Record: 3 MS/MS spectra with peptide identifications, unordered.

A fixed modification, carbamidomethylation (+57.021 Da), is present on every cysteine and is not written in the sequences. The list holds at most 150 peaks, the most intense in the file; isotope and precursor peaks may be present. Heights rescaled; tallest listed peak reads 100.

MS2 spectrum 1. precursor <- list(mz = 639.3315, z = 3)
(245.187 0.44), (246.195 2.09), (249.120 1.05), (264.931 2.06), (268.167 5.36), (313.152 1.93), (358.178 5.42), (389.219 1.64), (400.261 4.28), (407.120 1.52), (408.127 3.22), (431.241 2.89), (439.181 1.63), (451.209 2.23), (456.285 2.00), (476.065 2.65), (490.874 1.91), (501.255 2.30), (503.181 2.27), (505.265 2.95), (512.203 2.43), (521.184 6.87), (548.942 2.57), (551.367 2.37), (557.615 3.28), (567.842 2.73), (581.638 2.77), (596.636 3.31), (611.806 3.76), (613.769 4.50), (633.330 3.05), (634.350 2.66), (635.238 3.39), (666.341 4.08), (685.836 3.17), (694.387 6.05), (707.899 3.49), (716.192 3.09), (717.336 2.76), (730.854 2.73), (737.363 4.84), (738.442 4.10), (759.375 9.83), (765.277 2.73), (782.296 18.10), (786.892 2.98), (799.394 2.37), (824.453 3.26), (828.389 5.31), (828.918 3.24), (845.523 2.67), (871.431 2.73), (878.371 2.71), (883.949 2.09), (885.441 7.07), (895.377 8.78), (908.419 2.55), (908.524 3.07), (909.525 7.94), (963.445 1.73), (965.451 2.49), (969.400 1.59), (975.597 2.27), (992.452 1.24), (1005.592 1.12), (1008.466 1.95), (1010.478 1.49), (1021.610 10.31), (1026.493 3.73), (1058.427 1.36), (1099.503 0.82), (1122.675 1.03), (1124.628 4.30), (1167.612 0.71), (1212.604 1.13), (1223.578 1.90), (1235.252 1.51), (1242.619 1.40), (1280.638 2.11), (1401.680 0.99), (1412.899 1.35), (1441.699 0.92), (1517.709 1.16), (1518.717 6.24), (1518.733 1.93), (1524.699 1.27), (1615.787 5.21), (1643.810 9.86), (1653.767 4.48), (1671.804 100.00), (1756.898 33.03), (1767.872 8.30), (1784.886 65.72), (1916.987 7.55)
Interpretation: FEDENFILK[hydroxyisobutyryl]HTGPGIL [high]
Modified residues: hydroxyisobutyrylation on K9
Error: -0.0 ppm
Bonds covered: 10 of 15
Protein's organism: Mus musculus
Measured neutral mass: 1914.973 Da
Ion assignments:
- 1671.804: b14
- 1784.886: b15
- 1756.898: a15
- 782.296: b6
- 1021.610: y9
- 1643.810: a14
- 759.375: b12++
- 895.377: b7
- 1767.872: b15-NH3
- 521.184: b4
- 694.387: y7
- 268.167: internal-PGI
- 1653.767: b14-H2O
- 611.806: b9++
- 635.238: b5
- 908.524: y8
- 633.330: parent-H2O+++
- 730.854: b11++
- 765.277: b6-NH3
- 567.842: y10++
- 878.371: b7-NH3
- 799.394: b13-NH3++
- 503.181: b4-H2O
- 883.949: b15-H2O++
- 456.285: y5
- 1008.466: b8
- 313.152: internal-TGPG
- 1517.709: b12
- 249.120: a2
- 245.187: y2

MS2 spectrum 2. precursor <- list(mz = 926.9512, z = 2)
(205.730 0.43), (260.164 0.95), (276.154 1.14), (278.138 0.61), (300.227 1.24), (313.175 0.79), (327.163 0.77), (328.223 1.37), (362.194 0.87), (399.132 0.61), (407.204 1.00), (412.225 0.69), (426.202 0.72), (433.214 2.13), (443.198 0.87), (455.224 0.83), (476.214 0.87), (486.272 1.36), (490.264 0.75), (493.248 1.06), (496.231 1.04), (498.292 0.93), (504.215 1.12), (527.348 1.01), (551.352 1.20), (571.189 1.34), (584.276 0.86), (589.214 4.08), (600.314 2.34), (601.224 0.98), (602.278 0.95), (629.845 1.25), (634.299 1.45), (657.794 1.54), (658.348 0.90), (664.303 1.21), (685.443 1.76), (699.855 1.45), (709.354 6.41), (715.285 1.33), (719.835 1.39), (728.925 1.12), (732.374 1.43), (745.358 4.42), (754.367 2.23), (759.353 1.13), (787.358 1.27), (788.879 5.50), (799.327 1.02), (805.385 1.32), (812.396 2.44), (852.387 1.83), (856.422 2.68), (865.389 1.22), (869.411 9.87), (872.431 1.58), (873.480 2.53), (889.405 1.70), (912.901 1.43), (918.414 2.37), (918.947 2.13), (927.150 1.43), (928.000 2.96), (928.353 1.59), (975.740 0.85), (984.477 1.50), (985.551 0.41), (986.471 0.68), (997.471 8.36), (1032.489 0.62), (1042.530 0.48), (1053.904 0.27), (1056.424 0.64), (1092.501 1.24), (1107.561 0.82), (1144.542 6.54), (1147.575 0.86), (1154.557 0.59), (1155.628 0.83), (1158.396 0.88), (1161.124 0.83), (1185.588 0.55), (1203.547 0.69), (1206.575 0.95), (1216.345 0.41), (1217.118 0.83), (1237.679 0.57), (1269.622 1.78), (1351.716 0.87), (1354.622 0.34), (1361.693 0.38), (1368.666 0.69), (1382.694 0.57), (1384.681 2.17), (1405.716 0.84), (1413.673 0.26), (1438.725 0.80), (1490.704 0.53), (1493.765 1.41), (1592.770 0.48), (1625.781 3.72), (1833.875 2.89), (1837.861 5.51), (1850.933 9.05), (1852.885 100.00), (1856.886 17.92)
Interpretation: LYSMK[hydroxyisobutyryl]FQGPDNGQGPK [high]
Modified residues: hydroxyisobutyrylation on K5
Error: +2.9 ppm
Bonds covered: 9 of 15
Protein's organism: Mus musculus
Measured neutral mass: 1851.888 Da
Ion assignments:
- 1852.885: parent
- 869.411: y9
- 997.471: y10
- 1144.542: y11
- 709.354: b5
- 788.879: y14++
- 745.358: y13++
- 856.422: b6
- 812.396: y8
- 600.314: y6
- 433.214: internal-SMK[hydroxyisobutyryl]
- 852.387: y9-NH3
- 984.477: b7
- 486.272: y5
- 805.385: b14++
- 493.248: internal-MK[hydroxyisobutyryl]F
- 490.264: internal-K[hydroxyisobutyryl]FQ
- 426.202: y9-H2O++
- 412.225: y4-NH3

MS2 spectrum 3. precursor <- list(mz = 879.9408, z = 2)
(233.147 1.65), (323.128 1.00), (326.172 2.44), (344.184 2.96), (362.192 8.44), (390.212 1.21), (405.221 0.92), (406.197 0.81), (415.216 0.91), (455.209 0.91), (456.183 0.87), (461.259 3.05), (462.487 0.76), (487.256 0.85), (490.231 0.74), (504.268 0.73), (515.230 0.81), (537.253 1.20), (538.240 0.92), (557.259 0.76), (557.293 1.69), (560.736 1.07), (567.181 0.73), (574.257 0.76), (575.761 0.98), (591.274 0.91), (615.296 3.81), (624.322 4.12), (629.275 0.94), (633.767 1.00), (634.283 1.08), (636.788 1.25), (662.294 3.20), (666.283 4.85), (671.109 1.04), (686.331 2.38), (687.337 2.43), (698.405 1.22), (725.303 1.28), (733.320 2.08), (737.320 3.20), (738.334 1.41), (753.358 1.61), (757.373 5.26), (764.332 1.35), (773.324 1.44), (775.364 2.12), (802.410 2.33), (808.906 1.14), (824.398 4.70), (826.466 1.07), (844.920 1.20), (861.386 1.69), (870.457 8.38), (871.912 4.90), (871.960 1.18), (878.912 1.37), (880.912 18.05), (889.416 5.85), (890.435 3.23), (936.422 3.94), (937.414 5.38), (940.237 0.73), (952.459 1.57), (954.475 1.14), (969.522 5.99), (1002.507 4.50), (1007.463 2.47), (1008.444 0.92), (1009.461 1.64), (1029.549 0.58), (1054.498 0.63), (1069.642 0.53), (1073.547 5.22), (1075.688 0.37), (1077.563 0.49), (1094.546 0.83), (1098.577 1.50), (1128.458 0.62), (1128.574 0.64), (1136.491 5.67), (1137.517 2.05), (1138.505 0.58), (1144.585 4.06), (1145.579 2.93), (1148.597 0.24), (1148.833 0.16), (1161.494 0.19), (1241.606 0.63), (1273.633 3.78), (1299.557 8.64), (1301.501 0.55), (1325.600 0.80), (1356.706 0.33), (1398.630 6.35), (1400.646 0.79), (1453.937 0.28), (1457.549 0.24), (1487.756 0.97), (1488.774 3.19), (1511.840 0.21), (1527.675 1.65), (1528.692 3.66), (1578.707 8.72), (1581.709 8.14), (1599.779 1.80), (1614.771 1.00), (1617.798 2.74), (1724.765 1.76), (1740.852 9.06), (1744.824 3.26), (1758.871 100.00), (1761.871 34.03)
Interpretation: AAEK[hydroxyisobutyryl]EAALVQQEEEK [high]
Modified residues: hydroxyisobutyrylation on K4
Error: -0.7 ppm
Bonds covered: 9 of 14
Protein's organism: Mus musculus
Measured neutral mass: 1757.867 Da
Ion assignments:
- 1758.871: parent
- 870.457: b8
- 969.522: b9
- 889.416: y7
- 757.373: b7
- 1073.547: y9
- 1002.507: y8
- 1144.585: y10
- 615.296: b5
- 1273.633: y11
- 662.294: y5
- 1145.579: y10 isotope
- 686.331: b6
- 1599.779: y13-NH3
- 773.324: y6-NH3
- 808.906: y13++
- 1487.756: y12

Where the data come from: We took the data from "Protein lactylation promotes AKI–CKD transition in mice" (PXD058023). The sample was prepared from Mus musculus. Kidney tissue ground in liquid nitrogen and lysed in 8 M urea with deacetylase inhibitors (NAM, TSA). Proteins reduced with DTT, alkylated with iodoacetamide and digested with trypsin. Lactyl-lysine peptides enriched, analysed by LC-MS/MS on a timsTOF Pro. Digestion of the proteins employed trypsin. Spectra were acquired on timsTOF Pro. Fragment m/z values are singly charged equivalents where a charge could be assigned, and as recorded otherwise.